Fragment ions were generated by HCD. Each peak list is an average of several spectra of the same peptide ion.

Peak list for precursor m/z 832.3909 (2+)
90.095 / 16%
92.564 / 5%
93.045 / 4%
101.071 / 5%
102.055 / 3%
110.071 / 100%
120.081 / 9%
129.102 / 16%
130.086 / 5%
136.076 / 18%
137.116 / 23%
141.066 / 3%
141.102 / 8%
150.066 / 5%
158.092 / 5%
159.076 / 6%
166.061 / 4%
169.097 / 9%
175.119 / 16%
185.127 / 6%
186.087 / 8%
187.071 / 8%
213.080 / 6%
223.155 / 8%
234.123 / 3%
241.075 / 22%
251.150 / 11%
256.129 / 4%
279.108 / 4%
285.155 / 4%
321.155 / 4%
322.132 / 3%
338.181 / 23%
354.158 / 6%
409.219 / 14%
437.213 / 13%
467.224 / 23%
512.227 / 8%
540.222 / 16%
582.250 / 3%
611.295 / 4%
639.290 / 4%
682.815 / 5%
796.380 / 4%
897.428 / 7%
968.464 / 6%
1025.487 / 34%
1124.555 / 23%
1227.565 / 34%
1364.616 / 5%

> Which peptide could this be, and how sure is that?
GELHCVGATTLDEYR, almost certain

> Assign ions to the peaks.
102.055 immonium E
110.071 immonium H
136.076 immonium Y
158.092 y1-NH3
159.076 a2
175.119 y1
187.071 b2
213.080 internal-HC-CO
223.155 internal-LH-CO
241.075 internal-HC
251.150 internal-LH
321.155 y2-NH3
338.181 y2
354.158 internal-LHC
409.219 a4
437.213 b4
467.224 y3
512.227 a5
540.222 b5
582.250 y4
611.295 a6
639.290 b6
682.815 y12^2+
796.380 y6
897.428 y7
968.464 y8
1025.487 y9
1124.555 y10
1227.565 y11
1364.616 y12

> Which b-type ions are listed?
b2, b4, b5 and b6.

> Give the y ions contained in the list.
y1, y2, y3, y4, y6, y7, y8, y9, y10, y11 and y12.

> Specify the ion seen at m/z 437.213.
The peak at m/z 437.213 comes from b4, that is, the first 4 residues (GELH), charge 1+.